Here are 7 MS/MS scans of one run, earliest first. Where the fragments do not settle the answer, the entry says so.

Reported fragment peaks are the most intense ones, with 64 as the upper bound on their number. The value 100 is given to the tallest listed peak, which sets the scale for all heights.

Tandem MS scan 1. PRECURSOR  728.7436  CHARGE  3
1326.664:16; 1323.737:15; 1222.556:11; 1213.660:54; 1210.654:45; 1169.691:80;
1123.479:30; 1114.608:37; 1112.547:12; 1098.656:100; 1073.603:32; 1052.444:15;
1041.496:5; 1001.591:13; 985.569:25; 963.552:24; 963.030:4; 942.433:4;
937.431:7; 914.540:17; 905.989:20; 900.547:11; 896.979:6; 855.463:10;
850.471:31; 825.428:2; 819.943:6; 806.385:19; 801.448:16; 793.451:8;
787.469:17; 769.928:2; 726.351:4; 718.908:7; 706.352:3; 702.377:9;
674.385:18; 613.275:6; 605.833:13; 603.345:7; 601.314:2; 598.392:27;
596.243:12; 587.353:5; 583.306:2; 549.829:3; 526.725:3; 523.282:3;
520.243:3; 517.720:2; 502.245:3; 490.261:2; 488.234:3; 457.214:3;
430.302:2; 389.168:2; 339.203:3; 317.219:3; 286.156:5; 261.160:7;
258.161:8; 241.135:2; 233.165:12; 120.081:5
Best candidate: FLITATDVIHSW[+31.9898]AVPALGIK
ID confidence: 85%
Alternatives: something unlisted (prob. 15%)
Species: Toxoplasma gondii
Explained peaks:
1326.664:16 "?"; 1323.737:15 "y12"; 1222.556:11 "?"; 1213.660:54 "?"; 1210.654:45 "y11"; 1169.691:80 "?";
1123.479:30 "?"; 1114.608:37 "?"; 1112.547:12 "?"; 1098.656:100 "?"; 1073.603:32 "y10"; 1052.444:15 "?";
1041.496:5 "?"; 1001.591:13 "?"; 985.569:25 "?"; 963.552:24 "?"; 963.030:4 "?"; 942.433:4 "?";
937.431:7 "?"; 914.540:17 "?"; 905.989:20 "y17++"; 900.547:11 "?"; 896.979:6 "y17-H2O++"; 855.463:10 "y16++";
850.471:31 "?"; 825.428:2 "?"; 819.943:6 "y15++"; 806.385:19 "?"; 801.448:16 "?"; 793.451:8 "?";
787.469:17 "?"; 769.928:2 "?"; 726.351:4 "?"; 718.908:7 "?"; 706.352:3 "?"; 702.377:9 "?";
674.385:18 "?"; 613.275:6 "?"; 605.833:13 "y11++"; 603.345:7 "?"; 601.314:2 "?"; 598.392:27 "y6";
596.243:12 "?"; 587.353:5 "?"; 583.306:2 "?"; 549.829:3 "?"; 526.725:3 "?"; 523.282:3 "?";
520.243:3 "?"; 517.720:2 "?"; 502.245:3 "?"; 490.261:2 "?"; 488.234:3 "?"; 457.214:3 "?";
430.302:2 "y4"; 389.168:2 "internal TATD"; 339.203:3 "internal AVPA"; 317.219:3 "y3"; 286.156:5 "?"; 261.160:7 "b2";
258.161:8 "?"; 241.135:2 "?"; 233.165:12 "a2"; 120.081:5 "imm(F)"

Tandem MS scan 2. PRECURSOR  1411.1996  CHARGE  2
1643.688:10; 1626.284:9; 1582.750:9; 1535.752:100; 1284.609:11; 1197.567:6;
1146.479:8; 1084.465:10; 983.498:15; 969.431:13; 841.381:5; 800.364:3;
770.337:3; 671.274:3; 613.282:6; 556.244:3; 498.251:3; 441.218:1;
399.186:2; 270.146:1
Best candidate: SDVPATEVDEKLPQLLDQAVDDMYK picked at isotope +2
ID confidence: 90%
Alternatives: none
Species: Toxoplasma gondii
Explained peaks:
1643.688:10 "?"; 1626.284:9 "?"; 1582.750:9 "?"; 1535.752:100 "y13"; 1284.609:11 "b12"; 1197.567:6 "y10";
1146.479:8 "?"; 1084.465:10 "y9"; 983.498:15 "?"; 969.431:13 "y8"; 841.381:5 "y7"; 800.364:3 "?";
770.337:3 "y6"; 671.274:3 "y5"; 613.282:6 "internal PATEVD"; 556.244:3 "y4"; 498.251:3 "?"; 441.218:1 "y3";
399.186:2 "b4"; 270.146:1 "internal PAT"

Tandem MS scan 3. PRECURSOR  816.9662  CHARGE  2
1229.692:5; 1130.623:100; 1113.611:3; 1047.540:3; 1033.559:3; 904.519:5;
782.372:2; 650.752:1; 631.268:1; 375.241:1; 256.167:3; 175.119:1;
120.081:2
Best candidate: AALFVPEGAFEILVR picked at isotope +1
ID confidence: 90%
Alternatives: none
Explained peaks:
1229.692:5 "y11"; 1130.623:100 "y10"; 1113.611:3 "?"; 1047.540:3 "?"; 1033.559:3 "?"; 904.519:5 "y8";
782.372:2 "?"; 650.752:1 "?"; 631.268:1 "?"; 375.241:1 "?"; 256.167:3 "b3"; 175.119:1 "y1";
120.081:2 "imm(F)"

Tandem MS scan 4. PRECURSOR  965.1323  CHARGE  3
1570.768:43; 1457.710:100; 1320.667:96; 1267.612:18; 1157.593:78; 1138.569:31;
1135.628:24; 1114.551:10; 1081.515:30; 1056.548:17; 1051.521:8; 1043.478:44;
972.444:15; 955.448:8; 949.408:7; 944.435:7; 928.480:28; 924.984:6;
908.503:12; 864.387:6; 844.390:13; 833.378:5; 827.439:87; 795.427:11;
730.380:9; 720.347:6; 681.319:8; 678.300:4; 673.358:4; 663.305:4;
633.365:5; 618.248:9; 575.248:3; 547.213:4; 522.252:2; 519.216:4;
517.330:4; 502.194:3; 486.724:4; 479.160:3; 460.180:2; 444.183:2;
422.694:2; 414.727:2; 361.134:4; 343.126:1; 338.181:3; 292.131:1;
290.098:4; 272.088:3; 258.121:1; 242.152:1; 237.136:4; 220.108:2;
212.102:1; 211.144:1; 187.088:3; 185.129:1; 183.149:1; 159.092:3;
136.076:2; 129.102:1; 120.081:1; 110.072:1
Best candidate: SSDAWALSMEMLLHYTQTPGGSPASVR picked at isotope +1
ID confidence: 99%
Alternatives: none
Species: Toxoplasma gondii
Explained peaks:
1570.768:43 "y15"; 1457.710:100 "y14"; 1320.667:96 "y13"; 1267.612:18 "?"; 1157.593:78 "y12"; 1138.569:31 "?";
1135.628:24 "?"; 1114.551:10 "?"; 1081.515:30 "y20++"; 1056.548:17 "y11"; 1051.521:8 "?"; 1043.478:44 "?";
972.444:15 "?"; 955.448:8 "?"; 949.408:7 "b9"; 944.435:7 "?"; 928.480:28 "y10"; 924.984:6 "?";
908.503:12 "?"; 864.387:6 "?"; 844.390:13 "?"; 833.378:5 "?"; 827.439:87 "y9"; 795.427:11 "?";
730.380:9 "y8"; 720.347:6 "y14-H2O++"; 681.319:8 "?"; 678.300:4 "?"; 673.358:4 "y7"; 663.305:4 "?";
633.365:5 "?"; 618.248:9 "b6"; 575.248:3 "?"; 547.213:4 "b5"; 522.252:2 "?"; 519.216:4 "a5";
517.330:4 "?"; 502.194:3 "?"; 486.724:4 "?"; 479.160:3 "internal SMEM"; 460.180:2 "internal SDAW"; 444.183:2 "internal DAWA";
422.694:2 "?"; 414.727:2 "?"; 361.134:4 "b4"; 343.126:1 "b4-H2O"; 338.181:3 "?"; 292.131:1 "?";
290.098:4 "b3"; 272.088:3 "b3-H2O"; 258.121:1 "internal AW"; 242.152:1 "?"; 237.136:4 "?"; 220.108:2 "?";
212.102:1 "internal PGG"; 211.144:1 "?"; 187.088:3 "?"; 185.129:1 "internal AL"; 183.149:1 "?"; 159.092:3 "imm(W)";
136.076:2 "imm(Y)"; 129.102:1 "?"; 120.081:1 "?"; 110.072:1 "imm(H)"

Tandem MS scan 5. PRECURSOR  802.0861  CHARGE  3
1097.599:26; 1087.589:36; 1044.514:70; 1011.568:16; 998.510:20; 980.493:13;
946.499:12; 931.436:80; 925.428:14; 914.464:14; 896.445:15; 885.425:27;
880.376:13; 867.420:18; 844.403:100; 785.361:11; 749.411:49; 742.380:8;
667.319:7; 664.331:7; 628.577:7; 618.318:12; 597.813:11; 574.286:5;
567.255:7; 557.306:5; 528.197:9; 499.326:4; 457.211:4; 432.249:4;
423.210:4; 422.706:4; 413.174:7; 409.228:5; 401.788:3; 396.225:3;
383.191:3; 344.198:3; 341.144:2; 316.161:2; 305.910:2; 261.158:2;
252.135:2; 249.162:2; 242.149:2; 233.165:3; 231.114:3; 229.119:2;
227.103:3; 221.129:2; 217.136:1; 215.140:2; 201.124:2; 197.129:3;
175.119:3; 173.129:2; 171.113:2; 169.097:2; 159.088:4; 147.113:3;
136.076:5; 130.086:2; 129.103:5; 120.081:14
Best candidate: TSGPDQVSLLITFLSPEGEDAVK picked at isotope +1
ID confidence: 90%
Alternatives: none
Species: Toxoplasma gondii
Explained peaks:
1097.599:26 "?"; 1087.589:36 "?"; 1044.514:70 "y10"; 1011.568:16 "?"; 998.510:20 "b10"; 980.493:13 "b10-H2O";
946.499:12 "?"; 931.436:80 "y9"; 925.428:14 "?"; 914.464:14 "?"; 896.445:15 "?"; 885.425:27 "b9";
880.376:13 "?"; 867.420:18 "b9-H2O"; 844.403:100 "y8"; 785.361:11 "?"; 749.411:49 "?"; 742.380:8 "?";
667.319:7 "?"; 664.331:7 "?"; 628.577:7 "?"; 618.318:12 "y6"; 597.813:11 "?"; 574.286:5 "?";
567.255:7 "?"; 557.306:5 "?"; 528.197:9 "?"; 499.326:4 "?"; 457.211:4 "y9-H2O++"; 432.249:4 "y4";
423.210:4 "y8++ isotope"; 422.706:4 "y8++"; 413.174:7 "?"; 409.228:5 "?"; 401.788:3 "?"; 396.225:3 "?";
383.191:3 "?"; 344.198:3 "?"; 341.144:2 "internal PDQ"; 316.161:2 "?"; 305.910:2 "?"; 261.158:2 "internal FL";
252.135:2 "?"; 249.162:2 "?"; 242.149:2 "?"; 233.165:3 "internal FL-CO"; 231.114:3 "?"; 229.119:2 "?";
227.103:3 "internal PE"; 221.129:2 "?"; 217.136:1 "?"; 215.140:2 "internal IT"; 201.124:2 "internal SL"; 197.129:3 "internal IT-H2O";
175.119:3 "?"; 173.129:2 "internal SL-CO"; 171.113:2 "internal AV"; 169.097:2 "?"; 159.088:4 "?"; 147.113:3 "y1";
136.076:5 "?"; 130.086:2 "y1-NH3"; 129.103:5 "y1-H2O"; 120.081:14 "imm(F)"

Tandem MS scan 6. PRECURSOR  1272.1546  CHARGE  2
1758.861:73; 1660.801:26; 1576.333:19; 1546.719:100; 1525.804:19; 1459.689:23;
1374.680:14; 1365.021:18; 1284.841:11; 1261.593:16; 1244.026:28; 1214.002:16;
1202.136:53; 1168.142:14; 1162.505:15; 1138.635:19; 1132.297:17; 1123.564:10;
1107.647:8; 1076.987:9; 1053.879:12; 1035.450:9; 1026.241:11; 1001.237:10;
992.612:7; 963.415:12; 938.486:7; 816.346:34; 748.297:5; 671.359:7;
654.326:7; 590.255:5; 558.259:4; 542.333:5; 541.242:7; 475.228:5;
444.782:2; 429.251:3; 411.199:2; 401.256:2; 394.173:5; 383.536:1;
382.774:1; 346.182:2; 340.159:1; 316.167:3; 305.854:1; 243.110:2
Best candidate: QNPAFIIVLGDLVQAFPEDEGNR picked at isotope +1
ID confidence: 99%
Alternatives: none
Explained peaks:
1758.861:73 "y16"; 1660.801:26 "?"; 1576.333:19 "?"; 1546.719:100 "y14"; 1525.804:19 "?"; 1459.689:23 "?";
1374.680:14 "y12"; 1365.021:18 "?"; 1284.841:11 "?"; 1261.593:16 "y11"; 1244.026:28 "?"; 1214.002:16 "?";
1202.136:53 "?"; 1168.142:14 "?"; 1162.505:15 "y10"; 1138.635:19 "?"; 1132.297:17 "?"; 1123.564:10 "?";
1107.647:8 "?"; 1076.987:9 "?"; 1053.879:12 "?"; 1035.450:9 "?"; 1026.241:11 "?"; 1001.237:10 "?";
992.612:7 "?"; 963.415:12 "y8"; 938.486:7 "?"; 816.346:34 "y7"; 748.297:5 "?"; 671.359:7 "b6";
654.326:7 "b6-NH3"; 590.255:5 "y5"; 558.259:4 "b5"; 542.333:5 "internal PAFII"; 541.242:7 "b5-NH3"; 475.228:5 "y4";
444.782:2 "?"; 429.251:3 "internal PAFI"; 411.199:2 "b4"; 401.256:2 "?"; 394.173:5 "b4-NH3"; 383.536:1 "?";
382.774:1 "?"; 346.182:2 "y3"; 340.159:1 "b3"; 316.167:3 "internal PAF"; 305.854:1 "?"; 243.110:2 "b2"

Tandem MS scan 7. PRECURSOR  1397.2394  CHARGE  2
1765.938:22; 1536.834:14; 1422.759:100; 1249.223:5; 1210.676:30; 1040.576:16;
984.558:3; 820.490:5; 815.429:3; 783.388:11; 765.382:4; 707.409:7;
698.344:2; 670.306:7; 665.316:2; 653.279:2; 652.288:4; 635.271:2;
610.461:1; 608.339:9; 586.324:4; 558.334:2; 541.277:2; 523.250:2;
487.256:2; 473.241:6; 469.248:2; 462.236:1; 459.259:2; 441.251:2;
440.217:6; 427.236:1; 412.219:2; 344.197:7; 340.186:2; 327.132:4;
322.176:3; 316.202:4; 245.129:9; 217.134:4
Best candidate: ELPFVPDNITELPDGLGYLVGSAFVK picked at isotope +3
ID confidence: 80%
Alternatives: ELPFVPDN[+0.9840]ITELPDGLGYLVGSAFVK picked at isotope +2 (prob. 5%)
Either deamidation, or the instrument picked a heavier isotope.
Species: Toxoplasma gondii
Explained peaks under the best match:
1765.938:22 "y17"; 1536.834:14 "?"; 1422.759:100 "y14"; 1249.223:5 "?"; 1210.676:30 "y12"; 1040.576:16 "y10";
984.558:3 "?"; 820.490:5 "y8"; 815.429:3 "?"; 783.388:11 "?"; 765.382:4 "?"; 707.409:7 "y7";
698.344:2 "?"; 670.306:7 "internal PDNITE"; 665.316:2 "?"; 653.279:2 "?"; 652.288:4 "?"; 635.271:2 "?";
610.461:1 "?"; 608.339:9 "y6"; 586.324:4 "b5"; 558.334:2 "?"; 541.277:2 "?"; 523.250:2 "?";
487.256:2 "b4"; 473.241:6 "?"; 469.248:2 "b4-H2O"; 462.236:1 "?"; 459.259:2 "a4"; 441.251:2 "internal PFVP";
440.217:6 "?"; 427.236:1 "?"; 412.219:2 "?"; 344.197:7 "internal PFV"; 340.186:2 "b3"; 327.132:4 "internal PDN";
322.176:3 "b3-H2O"; 316.202:4 "?"; 245.129:9 "internal PF"; 217.134:4 "internal PF-CO"

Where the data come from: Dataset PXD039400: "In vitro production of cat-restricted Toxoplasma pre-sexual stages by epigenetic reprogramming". Species listed for the study: Homo sapiens and Toxoplasma gondii RH. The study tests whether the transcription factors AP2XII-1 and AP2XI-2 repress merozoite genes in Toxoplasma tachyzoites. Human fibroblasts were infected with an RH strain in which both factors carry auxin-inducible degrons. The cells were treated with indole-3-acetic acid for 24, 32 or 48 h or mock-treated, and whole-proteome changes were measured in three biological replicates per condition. Digestion: trypsin. Instrument: Q Exactive HF.